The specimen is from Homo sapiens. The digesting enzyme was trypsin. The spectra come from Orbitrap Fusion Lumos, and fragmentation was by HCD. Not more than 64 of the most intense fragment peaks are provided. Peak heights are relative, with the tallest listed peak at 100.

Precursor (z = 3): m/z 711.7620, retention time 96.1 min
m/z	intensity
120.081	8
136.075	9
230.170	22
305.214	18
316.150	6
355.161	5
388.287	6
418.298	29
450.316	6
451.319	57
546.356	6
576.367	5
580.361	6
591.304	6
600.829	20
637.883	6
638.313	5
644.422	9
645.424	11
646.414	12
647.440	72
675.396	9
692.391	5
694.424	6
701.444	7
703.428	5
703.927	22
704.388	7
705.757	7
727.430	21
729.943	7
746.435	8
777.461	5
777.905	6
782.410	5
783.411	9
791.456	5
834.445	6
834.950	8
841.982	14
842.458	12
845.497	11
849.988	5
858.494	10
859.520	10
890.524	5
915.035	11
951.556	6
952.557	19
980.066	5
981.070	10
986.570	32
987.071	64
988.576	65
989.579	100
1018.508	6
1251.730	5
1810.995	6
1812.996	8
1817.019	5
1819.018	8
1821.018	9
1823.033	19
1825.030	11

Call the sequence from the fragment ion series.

For the precursor at m/z 711.7620 in charge state 3+, the neutral mass is 2132.264 Da.

Here is the y series, read from the C-terminus and starting from water plus a proton (19.018):
y1 451.319: +432.301 = K(+304.21)
y2 580.361: +129.042 = E
y3 727.430: +147.069 = F
y4 842.458: +115.028 = D
From the last y ion to the intact peptide (MH+): 1290.81 = a stretch of undetermined residues

b series, read from the N-terminus, starting from a proton (1.007):
b1 418.298: +417.291 = L/I with the terminal +304.21
b2 546.356: +128.058 = Q
b3 675.396: +129.040 = E
b4 746.435: +71.039 = A
b5 859.520: +113.085 = L/I

From b 859.520, y 842.458 and the neutral mass: 432.30 = K(+304.21)

It matches (tmtpro)-LQEALK(tmtpro)DFEK(tmtpro), which is 2132.266 Da by calculation. Note that the steps do not separate L from I.

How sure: 99%
Interpreted peaks: 120.081 is F immonium; 305.214 is cleaved tag; 418.298 is b1; 451.319 is y1; 546.356 is b2; 580.361 is y2; 637.883 is y5(2+); 646.414 is b6(2+); 675.396 is b3; 694.424 is y6(2+); 703.927 is b7(2+); 705.757 is p-H2O(3+); 727.430 is y3; 729.943 is y7(2+); 746.435 is b4; 777.461 is b8(2+); 841.982 is b9(2+); 842.458 is y4; 849.988 is y9-NH3(2+); 858.494 is y9(2+); 859.520 is b5